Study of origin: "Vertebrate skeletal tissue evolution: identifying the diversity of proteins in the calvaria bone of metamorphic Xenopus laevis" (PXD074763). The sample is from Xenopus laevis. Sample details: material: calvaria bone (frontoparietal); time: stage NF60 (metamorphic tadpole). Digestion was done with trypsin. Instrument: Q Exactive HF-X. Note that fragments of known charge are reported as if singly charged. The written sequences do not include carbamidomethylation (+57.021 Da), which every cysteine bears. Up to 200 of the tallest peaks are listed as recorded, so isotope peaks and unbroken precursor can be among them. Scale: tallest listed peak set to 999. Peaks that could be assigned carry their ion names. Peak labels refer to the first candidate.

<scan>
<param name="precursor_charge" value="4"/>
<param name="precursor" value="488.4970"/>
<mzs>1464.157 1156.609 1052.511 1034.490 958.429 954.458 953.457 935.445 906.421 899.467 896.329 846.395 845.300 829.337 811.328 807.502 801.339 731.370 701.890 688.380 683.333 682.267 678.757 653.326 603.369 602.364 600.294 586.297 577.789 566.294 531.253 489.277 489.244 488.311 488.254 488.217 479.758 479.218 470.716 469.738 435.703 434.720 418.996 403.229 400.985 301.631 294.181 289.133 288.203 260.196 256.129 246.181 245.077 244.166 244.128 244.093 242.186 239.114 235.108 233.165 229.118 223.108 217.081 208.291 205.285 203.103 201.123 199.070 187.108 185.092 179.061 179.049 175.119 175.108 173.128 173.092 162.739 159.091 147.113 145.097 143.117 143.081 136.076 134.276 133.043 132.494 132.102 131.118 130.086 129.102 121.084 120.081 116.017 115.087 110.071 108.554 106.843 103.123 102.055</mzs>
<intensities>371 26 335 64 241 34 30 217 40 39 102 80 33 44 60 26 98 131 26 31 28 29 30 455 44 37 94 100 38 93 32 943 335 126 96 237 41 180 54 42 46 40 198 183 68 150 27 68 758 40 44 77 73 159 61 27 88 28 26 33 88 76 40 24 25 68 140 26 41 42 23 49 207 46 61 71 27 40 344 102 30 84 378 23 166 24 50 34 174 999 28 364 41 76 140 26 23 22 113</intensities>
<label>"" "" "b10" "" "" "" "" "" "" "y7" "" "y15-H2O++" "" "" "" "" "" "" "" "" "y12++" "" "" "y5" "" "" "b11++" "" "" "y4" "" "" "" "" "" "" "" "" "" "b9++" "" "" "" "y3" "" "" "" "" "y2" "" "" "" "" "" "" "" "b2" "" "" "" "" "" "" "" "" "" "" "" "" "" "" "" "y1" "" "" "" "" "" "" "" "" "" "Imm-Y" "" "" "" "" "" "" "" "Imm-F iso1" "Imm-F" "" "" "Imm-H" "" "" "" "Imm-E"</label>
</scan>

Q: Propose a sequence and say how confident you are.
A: IKTENGGTHNFVSYDIR (99%)

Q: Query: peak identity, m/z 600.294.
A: That's b11++ at m/z 600.294, in other words the first 11 residues (IKTENGGTHNF), charge 2+.

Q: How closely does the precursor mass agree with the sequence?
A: Calculated m/z: 488.4972; error: -0.3 ppm.

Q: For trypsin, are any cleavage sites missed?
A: The missed-cleavage count is 1, with no cut after K2.

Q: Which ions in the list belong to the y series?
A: y1, y2, y3, y4, y5, y7 and y12.